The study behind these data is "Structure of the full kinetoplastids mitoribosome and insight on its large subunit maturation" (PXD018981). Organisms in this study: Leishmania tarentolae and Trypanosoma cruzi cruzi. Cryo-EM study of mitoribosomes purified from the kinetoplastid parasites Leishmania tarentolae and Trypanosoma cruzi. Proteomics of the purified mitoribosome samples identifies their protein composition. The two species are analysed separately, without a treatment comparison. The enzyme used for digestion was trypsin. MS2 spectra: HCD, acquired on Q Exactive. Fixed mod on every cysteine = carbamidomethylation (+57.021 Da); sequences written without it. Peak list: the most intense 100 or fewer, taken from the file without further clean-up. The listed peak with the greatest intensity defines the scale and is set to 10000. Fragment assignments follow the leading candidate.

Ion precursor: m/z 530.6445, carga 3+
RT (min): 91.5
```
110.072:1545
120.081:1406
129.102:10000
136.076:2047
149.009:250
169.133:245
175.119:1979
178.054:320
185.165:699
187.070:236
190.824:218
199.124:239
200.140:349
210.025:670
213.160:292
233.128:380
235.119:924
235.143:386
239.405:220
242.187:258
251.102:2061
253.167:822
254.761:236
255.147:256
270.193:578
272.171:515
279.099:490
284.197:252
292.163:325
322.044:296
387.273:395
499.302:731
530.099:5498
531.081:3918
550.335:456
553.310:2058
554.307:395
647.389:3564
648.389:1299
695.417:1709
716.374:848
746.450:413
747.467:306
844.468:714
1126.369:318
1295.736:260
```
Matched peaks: y1 +R at 175.119, y3 +VL at 387.273, y4 +Y at 550.335, y5 +P at 647.389, y6 +V at 746.450, b2 +LR at 270.193, b5 +PAD at 553.310, b6 +Y at 716.374, b7 +K at 844.468, b2-NH3 at 253.167, Imm-Y at 136.076, y5 13C at 648.389
Suggested sequence: LRPADYKVPYVLR (prob. 99%)
Modified residues: none
Calculated monoisotopic mass: 1588.9089 Da
Precursor error: +1.7 ppm
Cleavages seen: 8 of 12
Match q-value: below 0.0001
From protein: Uncharacterized protein (LtaPh_3663500, A0A640KWH9)
Species: Leishmania tarentolae
Order not shown by the fragments: L1-R2, P3-D5, V11-L12